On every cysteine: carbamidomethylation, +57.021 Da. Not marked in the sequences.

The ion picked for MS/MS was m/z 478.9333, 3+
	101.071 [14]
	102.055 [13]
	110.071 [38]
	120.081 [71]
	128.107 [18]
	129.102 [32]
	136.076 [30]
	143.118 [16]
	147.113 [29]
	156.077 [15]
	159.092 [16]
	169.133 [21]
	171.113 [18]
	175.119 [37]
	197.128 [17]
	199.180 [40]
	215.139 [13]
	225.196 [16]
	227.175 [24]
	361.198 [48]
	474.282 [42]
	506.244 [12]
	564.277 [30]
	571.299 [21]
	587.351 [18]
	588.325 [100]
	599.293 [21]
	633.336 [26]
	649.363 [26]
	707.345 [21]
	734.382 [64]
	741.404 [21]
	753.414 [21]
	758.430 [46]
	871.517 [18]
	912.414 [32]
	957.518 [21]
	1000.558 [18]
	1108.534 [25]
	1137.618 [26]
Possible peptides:
1. TPVHELGLNLWR	99%
Mods: none | Formula: C66H103N19O17 | Calculated monoisotopic mass: 1433.7779 Da | Mass error: +0.1 ppm | Bonds covered: 9 of 11 | Order taken from the database: T1-V3
Ion assignments:
102.055,imm(E)
110.071,imm(H)
159.092,imm(W)
169.133,int(PV-CO)
171.113,a2
175.119,y1
197.128,int(PV)
361.198,y2
474.282,y3
564.277,b5
571.299,y4-NH3
588.325,y4
633.336,int(PVHELG)
734.382,b7
741.404,y6-NH3
758.430,y6
871.517,y7
1000.558,y8
1137.618,y9

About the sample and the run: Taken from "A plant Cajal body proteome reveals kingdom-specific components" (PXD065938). The sample was sourced from Nicotiana benthamiana. Protein digestion was performed with trypsin. Processing: isotope clusters collapsed and converted to charge 1; other peaks left as measured.